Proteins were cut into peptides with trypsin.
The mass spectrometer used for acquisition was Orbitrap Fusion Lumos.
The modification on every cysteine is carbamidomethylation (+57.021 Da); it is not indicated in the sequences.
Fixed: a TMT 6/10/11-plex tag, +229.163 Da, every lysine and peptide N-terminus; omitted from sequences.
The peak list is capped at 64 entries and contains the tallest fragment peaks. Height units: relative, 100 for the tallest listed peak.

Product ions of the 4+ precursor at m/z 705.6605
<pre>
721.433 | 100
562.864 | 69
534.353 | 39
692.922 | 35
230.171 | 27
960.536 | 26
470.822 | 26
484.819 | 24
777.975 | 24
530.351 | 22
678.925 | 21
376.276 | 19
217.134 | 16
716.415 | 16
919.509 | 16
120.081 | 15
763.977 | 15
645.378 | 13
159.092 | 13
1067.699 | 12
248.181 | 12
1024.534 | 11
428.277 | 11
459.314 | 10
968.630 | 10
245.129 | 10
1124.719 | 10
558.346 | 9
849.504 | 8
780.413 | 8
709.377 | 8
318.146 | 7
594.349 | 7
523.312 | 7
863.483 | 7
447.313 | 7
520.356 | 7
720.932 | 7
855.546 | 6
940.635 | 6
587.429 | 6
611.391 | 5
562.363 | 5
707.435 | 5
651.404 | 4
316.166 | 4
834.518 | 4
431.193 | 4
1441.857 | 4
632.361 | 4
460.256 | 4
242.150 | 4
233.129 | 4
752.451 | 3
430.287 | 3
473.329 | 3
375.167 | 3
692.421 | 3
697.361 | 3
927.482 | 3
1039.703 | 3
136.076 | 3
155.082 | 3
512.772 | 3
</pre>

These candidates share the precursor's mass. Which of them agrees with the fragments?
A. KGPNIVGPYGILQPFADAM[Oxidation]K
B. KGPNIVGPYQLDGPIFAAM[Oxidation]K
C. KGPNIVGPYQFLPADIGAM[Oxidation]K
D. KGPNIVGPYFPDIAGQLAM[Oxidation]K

A, KGPNIVGPYGILQPFADAM[Oxidation]K. Matched b and y fragment ions: 23 for A, 14 for B, 14 for C and 15 for D.

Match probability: 0.99
Ions assigned:
120.081: imm. F
136.076: imm. Y
155.082: GP internal
217.134: PF-CO internal
230.171: intact tag
242.150: LQ internal
245.129: PF internal
316.166: PFA internal
318.146: GPY internal
375.167: GPYG internal
376.276: y1
428.277: b4^2+
431.193: PFAD internal
459.314: y2-CH4SO
484.819: b5^2+
512.772: y7^2+
523.312: y2
530.351: y3-CH4SO
534.353: b6^2+
562.864: b7^2+
587.429: b1
594.349: y3
611.391: b8^2+
645.378: y4-CH4SO
692.922: b9^2+
709.377: y4
716.415: y5-CH4SO
721.433: b10^2+
777.975: b11^2+
780.413: y5
834.518: b12^2+
855.546: b4
863.483: y6-CH4SO
927.482: y6
940.635: a5
960.536: y7-CH4SO
968.630: b5
1024.534: y7
1039.703: a6
1067.699: b6
1124.719: b7
1441.857: b10